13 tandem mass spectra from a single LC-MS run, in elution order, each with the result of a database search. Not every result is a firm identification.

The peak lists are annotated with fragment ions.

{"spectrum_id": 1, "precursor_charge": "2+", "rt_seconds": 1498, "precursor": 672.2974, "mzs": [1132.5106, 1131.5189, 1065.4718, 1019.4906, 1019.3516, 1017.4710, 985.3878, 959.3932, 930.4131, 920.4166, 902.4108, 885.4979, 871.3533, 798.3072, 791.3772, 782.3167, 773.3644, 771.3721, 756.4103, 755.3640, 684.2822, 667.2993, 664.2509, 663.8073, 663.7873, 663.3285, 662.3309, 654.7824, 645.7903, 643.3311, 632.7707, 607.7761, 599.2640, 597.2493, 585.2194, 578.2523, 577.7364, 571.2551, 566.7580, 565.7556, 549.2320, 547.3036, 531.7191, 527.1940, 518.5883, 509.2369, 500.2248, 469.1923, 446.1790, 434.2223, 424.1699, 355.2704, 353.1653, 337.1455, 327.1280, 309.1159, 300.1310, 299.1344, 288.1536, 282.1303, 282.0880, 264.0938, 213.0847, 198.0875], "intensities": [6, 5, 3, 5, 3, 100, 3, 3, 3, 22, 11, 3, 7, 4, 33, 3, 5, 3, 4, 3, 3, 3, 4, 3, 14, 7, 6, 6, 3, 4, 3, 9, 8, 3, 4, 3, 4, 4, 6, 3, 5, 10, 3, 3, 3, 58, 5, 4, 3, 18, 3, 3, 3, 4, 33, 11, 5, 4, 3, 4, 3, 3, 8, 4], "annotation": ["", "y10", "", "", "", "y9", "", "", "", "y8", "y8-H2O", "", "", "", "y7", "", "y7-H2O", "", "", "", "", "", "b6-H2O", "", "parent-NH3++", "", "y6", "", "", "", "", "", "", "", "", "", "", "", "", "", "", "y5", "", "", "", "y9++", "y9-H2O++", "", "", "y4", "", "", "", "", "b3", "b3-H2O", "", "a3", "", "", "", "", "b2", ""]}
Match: [Delta:H(2)C(2)]-EGNPEEDLTADK, fair, 80%
Neutral mass: 1342.580 Da

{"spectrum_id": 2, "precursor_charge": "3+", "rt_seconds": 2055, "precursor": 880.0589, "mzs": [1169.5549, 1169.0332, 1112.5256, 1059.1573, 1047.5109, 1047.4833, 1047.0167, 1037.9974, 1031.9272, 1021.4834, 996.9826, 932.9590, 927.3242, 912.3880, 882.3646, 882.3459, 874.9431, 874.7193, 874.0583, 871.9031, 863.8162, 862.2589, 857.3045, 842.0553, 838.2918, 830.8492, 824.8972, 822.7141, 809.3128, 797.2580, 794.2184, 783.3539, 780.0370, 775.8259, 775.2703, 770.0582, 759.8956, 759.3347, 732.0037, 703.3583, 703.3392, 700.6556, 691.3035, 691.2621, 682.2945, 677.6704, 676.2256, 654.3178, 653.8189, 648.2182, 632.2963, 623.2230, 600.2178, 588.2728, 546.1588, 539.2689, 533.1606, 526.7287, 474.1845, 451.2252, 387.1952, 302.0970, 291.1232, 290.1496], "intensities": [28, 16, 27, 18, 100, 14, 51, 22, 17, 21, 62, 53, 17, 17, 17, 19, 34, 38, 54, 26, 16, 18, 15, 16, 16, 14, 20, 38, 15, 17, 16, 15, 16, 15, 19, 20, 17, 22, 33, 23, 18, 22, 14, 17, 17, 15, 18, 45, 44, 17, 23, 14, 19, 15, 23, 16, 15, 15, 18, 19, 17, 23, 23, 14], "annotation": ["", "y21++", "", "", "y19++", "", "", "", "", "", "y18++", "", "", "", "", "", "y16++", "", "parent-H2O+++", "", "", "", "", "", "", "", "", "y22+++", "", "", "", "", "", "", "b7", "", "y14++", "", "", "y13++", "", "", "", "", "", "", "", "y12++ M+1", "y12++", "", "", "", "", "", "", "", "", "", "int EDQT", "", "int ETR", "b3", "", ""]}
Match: DGEDQTQ[Deamidated]DTELVETRPAGDGTFQK, tentative, 60%; else DGEDQ[Deamidated]TQDTELVETRPAGDGTFQK, speculative, 20%
Neutral mass: 2637.155 Da

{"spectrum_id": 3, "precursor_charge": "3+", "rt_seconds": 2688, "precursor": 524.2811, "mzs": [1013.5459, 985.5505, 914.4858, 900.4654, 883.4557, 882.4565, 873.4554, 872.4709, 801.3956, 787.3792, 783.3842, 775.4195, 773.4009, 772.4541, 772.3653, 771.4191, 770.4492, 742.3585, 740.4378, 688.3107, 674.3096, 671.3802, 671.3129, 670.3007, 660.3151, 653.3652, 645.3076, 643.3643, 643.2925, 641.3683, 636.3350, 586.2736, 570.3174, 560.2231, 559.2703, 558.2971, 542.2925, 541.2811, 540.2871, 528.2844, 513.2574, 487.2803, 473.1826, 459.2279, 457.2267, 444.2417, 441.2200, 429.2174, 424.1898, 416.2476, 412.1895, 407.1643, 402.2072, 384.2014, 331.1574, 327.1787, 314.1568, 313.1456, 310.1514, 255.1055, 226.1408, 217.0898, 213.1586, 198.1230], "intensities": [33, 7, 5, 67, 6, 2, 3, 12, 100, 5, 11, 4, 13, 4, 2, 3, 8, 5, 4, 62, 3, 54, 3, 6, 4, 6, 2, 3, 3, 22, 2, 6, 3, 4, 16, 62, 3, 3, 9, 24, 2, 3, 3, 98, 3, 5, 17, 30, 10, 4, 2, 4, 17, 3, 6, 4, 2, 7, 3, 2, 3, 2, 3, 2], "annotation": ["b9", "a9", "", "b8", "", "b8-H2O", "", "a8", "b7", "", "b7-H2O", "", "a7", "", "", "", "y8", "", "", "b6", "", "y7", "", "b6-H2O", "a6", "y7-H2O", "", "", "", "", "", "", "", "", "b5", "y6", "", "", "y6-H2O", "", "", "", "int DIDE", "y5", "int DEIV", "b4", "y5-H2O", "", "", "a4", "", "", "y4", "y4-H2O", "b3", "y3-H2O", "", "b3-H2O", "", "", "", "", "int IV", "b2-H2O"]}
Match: KSDIDEIVLVGGST[Dehydrated]R, tentative, 55%; else KSDIDEIVLVGGS[Dehydrated]TR, speculative, 35%
From protein: Endoplasmic reticulum chaperone BiP (HSPA5, P11021) | Neutral mass: 1569.821 Da

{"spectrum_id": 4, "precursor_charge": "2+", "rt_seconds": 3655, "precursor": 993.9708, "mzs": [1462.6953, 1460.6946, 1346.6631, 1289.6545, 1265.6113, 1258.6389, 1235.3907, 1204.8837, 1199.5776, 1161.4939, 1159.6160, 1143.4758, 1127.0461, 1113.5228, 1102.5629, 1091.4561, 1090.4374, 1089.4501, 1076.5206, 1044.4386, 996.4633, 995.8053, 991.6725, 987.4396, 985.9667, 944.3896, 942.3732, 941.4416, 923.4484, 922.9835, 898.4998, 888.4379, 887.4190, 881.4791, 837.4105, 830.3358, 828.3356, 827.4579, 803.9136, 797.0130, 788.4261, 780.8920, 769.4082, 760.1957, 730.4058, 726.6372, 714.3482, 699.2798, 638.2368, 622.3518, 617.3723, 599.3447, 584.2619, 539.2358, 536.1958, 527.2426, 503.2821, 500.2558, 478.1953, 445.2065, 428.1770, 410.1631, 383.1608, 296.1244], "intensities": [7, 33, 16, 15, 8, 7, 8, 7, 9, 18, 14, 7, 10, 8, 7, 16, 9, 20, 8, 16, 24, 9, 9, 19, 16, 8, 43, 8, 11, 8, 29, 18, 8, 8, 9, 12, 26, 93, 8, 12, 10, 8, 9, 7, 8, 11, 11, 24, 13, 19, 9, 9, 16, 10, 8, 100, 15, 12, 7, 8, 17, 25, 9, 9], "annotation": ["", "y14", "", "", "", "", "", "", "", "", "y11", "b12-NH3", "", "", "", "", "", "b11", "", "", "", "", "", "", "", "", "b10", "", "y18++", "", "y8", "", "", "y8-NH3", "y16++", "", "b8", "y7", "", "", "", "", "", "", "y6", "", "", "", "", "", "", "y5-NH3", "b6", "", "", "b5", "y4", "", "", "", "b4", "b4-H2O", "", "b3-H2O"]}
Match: [Delta:H(2)C(2)]-DATNVGDEGGFAPNILENK, good, 90%
PTMs: an acetaldehyde adduct on the N-terminus | Calculated mass: 1985.9330 Da | Error: -3.0 ppm | Intensity explained: 49% | Bond coverage: 11 of 18 | From protein: Alpha-enolase (ENO1, P06733) | Neutral mass: 1985.927 Da

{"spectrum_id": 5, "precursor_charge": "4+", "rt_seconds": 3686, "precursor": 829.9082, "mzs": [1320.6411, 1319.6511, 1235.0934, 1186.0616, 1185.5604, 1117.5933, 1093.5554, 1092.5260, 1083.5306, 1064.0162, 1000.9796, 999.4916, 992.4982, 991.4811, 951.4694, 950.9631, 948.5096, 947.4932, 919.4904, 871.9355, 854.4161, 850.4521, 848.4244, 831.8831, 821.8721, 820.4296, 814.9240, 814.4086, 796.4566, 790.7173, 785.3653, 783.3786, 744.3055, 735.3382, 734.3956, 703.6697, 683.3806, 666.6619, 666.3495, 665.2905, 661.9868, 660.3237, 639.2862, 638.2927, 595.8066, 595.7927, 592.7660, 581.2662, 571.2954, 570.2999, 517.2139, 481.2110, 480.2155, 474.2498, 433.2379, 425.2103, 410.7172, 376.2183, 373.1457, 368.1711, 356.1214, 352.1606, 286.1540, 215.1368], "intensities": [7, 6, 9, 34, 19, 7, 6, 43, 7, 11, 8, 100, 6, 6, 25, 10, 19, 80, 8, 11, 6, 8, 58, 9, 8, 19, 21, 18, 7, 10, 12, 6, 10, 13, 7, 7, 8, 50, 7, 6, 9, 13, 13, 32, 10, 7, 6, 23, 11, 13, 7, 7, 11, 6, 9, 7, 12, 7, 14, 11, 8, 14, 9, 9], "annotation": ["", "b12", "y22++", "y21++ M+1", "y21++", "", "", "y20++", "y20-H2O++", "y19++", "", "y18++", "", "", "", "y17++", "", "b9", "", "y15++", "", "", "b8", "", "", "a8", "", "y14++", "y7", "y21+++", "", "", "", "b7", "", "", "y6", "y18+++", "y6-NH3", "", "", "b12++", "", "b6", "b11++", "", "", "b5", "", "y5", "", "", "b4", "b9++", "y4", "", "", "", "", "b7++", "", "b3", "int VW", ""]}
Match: VDHQTGPIVWGEPGTN[Deamidated]GQHAFYQLIHQGTK, good, 90%
PTMs: deamidation on N16 | Calculated mass: 3315.6061 Da | Error: -0.7 ppm | Intensity explained: 68% | Bond coverage: 17 of 29 | From protein: Glucose-6-phosphate isomerase (GPI, P06744) | Neutral mass: 3315.604 Da

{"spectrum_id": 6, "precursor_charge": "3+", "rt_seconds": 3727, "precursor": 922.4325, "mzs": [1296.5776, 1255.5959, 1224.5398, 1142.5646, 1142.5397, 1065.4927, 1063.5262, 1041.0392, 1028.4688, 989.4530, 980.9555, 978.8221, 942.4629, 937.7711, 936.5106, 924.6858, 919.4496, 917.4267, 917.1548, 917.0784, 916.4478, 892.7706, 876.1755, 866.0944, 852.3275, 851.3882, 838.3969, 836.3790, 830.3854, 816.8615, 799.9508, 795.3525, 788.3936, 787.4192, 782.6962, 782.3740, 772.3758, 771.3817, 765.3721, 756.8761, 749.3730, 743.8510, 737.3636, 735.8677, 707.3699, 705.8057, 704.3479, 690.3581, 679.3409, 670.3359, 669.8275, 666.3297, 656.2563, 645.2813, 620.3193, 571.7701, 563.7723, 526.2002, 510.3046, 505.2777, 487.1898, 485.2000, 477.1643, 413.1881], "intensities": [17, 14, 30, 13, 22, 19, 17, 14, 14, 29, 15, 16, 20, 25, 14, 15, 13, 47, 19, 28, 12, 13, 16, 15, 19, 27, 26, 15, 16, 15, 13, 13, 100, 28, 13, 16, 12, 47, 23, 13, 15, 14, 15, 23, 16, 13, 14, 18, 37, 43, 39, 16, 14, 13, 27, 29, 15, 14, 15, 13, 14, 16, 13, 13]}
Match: none found
Neutral mass: 2764.276 Da

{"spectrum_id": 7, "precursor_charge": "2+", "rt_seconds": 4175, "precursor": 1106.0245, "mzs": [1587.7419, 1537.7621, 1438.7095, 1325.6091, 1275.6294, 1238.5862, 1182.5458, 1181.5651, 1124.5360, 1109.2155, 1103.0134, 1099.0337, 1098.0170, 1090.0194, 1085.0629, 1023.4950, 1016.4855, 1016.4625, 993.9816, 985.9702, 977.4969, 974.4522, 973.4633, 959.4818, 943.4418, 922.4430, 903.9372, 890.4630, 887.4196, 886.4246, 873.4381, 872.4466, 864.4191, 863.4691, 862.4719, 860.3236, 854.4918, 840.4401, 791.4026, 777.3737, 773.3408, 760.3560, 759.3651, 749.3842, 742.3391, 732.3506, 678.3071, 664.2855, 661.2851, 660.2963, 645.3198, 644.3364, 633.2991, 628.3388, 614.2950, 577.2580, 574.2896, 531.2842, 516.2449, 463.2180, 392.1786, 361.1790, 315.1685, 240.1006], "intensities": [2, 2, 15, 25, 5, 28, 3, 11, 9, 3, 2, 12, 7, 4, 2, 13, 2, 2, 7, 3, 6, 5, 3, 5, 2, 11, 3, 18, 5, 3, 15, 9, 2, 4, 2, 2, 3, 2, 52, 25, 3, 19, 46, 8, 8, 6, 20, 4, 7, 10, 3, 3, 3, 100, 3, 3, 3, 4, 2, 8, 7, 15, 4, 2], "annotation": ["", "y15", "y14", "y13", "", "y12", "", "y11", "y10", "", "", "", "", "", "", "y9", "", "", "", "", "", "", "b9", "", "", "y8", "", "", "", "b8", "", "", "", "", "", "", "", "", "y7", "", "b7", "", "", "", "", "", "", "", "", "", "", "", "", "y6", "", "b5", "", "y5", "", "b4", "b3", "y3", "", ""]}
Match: DLYANN[Ammonia-loss]VLSGGTTMYPGIADR, fair, 70%
Neutral mass: 2210.034 Da

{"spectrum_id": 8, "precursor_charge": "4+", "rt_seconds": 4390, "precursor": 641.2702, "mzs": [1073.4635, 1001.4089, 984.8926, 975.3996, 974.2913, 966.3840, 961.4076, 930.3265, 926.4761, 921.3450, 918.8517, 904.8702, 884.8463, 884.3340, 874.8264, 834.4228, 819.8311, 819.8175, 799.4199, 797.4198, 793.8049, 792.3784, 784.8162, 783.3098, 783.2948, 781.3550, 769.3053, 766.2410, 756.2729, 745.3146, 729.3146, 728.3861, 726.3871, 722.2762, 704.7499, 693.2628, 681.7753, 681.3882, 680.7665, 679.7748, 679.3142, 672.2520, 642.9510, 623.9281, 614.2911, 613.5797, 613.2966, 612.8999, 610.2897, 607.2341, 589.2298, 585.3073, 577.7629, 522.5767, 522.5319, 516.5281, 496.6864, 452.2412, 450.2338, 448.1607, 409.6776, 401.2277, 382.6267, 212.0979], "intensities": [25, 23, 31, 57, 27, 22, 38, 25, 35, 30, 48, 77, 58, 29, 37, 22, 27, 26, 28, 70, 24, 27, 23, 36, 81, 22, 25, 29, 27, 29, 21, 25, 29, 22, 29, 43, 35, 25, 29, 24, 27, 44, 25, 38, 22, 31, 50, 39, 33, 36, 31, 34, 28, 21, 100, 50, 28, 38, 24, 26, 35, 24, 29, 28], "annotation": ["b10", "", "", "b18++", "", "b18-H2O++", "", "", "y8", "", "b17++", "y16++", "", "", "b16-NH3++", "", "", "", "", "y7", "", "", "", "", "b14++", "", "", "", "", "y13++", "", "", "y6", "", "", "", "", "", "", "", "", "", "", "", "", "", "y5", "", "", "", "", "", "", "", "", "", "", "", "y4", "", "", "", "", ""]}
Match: GSIHDFPGFDPNQDAEALYTAMK plus a calcium ion in place of two protons (+37.947 Da), site not determined, tentative, 40%
Neutral mass: 2561.052 Da

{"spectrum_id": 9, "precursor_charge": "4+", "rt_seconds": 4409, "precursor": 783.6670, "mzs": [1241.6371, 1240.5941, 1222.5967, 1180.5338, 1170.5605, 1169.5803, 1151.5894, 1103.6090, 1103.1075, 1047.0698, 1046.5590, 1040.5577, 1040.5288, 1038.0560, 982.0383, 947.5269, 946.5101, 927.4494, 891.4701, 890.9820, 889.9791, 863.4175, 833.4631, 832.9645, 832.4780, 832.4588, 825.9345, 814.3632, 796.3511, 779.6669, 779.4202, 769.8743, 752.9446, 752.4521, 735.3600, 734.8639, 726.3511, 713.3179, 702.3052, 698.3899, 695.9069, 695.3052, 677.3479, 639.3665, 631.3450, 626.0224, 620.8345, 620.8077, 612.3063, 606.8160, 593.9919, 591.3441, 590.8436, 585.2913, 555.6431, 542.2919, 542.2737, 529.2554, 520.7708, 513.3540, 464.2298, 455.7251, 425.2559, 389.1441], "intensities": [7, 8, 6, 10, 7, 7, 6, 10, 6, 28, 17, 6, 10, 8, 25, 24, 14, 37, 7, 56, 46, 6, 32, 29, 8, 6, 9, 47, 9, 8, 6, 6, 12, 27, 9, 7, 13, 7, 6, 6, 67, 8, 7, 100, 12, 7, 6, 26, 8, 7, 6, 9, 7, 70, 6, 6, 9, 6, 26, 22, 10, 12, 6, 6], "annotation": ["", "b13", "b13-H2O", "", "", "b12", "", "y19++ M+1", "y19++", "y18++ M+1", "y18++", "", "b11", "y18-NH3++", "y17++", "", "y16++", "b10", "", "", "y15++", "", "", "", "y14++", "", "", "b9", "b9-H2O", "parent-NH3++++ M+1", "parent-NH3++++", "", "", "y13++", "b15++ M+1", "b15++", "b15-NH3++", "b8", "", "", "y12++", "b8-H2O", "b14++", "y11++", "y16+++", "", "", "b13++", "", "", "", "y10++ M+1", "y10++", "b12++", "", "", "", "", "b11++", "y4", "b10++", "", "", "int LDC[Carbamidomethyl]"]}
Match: KDGNASGT[Dehydrated]TLLEALDC[Carbamidomethyl]ILPPTRPTDKPLR, speculative, 15%; else KD[Dehydrated]GNASGTTLLEALDC[Carbamidomethyl]ILPPTRPTDKPLR, speculative, 10%; else KDGNAS[Dehydrated]GTTLLEALDC[Carbamidomethyl]ILPPTRPTDKPLR, speculative, 10%
Neutral mass: 3130.639 Da

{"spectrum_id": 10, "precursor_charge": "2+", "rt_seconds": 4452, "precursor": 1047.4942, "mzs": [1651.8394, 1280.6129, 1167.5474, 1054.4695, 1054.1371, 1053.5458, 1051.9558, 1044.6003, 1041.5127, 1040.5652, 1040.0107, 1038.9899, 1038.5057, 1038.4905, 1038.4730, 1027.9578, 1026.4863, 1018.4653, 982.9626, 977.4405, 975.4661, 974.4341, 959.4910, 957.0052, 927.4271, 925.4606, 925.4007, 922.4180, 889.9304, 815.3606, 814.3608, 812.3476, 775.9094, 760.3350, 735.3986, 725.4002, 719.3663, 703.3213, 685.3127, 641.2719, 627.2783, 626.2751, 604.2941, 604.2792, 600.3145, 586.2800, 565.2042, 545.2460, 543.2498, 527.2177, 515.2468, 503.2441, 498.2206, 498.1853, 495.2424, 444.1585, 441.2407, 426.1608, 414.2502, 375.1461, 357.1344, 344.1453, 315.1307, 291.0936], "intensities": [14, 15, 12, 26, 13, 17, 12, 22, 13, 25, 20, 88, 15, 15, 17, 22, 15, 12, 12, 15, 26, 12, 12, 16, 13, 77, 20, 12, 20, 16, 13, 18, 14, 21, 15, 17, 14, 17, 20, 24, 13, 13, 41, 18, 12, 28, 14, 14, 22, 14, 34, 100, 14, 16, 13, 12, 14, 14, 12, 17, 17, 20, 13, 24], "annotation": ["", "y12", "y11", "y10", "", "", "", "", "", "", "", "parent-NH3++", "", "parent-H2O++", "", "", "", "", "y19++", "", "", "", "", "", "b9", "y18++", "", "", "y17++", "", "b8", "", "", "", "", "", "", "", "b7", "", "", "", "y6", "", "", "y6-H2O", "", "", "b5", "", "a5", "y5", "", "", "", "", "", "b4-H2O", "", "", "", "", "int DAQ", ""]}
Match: EDAQVAAEILEIADTPSGDK, carrying a sodium ion in place of a proton (+21.982 Da) at an undetermined site, good, 90%
From protein: Annexin A6 (ANXA6, P08133) | Neutral mass: 2092.974 Da

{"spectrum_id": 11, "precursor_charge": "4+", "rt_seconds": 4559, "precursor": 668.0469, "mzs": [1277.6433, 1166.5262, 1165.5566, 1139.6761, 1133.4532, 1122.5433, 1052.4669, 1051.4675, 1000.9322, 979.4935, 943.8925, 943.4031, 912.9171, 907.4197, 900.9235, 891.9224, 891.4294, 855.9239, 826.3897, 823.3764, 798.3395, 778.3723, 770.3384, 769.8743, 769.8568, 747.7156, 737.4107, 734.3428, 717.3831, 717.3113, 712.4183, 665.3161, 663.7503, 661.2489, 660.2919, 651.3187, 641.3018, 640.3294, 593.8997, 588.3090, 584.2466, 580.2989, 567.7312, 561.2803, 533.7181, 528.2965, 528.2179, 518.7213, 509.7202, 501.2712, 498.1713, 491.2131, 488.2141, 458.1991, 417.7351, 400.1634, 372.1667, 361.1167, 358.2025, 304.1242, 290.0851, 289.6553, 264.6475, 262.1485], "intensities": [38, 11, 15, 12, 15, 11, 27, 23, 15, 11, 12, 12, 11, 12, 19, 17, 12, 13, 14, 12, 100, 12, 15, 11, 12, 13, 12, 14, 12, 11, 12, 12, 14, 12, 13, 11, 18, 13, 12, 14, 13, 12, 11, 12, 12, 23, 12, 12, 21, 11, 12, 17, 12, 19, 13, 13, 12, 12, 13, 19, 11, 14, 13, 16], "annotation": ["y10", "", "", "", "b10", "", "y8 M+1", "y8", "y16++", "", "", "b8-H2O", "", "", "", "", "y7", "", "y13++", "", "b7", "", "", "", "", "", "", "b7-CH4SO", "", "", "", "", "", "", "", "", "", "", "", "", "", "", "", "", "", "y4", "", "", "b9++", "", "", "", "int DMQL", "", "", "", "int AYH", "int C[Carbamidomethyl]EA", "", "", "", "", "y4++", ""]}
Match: M[Oxidation]VHN[Deamidated]GIEYGDMQLIC[Carbamidomethyl]EAYHLMK, fair, 70%
Neutral mass: 2668.158 Da

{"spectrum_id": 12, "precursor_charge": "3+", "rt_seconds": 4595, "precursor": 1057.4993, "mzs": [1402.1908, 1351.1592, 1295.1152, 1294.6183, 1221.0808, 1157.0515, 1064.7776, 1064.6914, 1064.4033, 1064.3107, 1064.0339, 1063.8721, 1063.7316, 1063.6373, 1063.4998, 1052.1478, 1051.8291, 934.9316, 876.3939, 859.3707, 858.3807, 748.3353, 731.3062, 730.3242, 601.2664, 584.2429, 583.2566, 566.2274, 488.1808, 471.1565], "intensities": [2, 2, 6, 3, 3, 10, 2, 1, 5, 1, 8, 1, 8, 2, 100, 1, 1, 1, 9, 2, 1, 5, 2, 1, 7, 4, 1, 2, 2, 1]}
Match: no reliable match
Neutral mass: 3169.476 Da

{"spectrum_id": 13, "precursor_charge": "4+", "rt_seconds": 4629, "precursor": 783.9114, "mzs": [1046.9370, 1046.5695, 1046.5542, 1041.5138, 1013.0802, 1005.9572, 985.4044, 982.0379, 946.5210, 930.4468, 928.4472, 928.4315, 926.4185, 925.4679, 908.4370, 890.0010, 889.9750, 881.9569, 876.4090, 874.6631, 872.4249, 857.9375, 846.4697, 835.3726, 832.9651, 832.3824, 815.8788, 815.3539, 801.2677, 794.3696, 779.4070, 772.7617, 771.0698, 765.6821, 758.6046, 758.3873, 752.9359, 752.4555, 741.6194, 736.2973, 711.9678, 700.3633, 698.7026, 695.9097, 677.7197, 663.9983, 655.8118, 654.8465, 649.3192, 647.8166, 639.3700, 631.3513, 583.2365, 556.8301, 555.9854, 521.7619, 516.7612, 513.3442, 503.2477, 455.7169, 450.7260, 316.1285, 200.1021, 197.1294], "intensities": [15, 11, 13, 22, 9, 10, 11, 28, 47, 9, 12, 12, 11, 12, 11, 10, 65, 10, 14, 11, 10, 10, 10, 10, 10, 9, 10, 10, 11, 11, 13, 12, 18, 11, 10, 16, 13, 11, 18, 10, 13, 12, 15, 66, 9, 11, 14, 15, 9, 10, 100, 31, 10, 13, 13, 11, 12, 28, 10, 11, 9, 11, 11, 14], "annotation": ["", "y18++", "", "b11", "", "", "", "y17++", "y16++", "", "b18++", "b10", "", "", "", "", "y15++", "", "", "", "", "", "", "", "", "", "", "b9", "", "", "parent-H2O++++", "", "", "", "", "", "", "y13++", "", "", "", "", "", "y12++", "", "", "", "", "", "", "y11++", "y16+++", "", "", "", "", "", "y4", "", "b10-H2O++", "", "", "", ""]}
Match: KDGN[Ammonia-loss]ASGTTLLEALDC[Carbamidomethyl]ILPPTRPTDKPLR, speculative, 30%
Neutral mass: 3131.616 Da

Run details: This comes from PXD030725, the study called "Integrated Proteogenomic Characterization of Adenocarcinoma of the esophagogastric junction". Sample organism: Homo sapiens. Sample conditions: material: esophagogastric junction tissue. Digested with trypsin. Acquisition instrument: autoflex.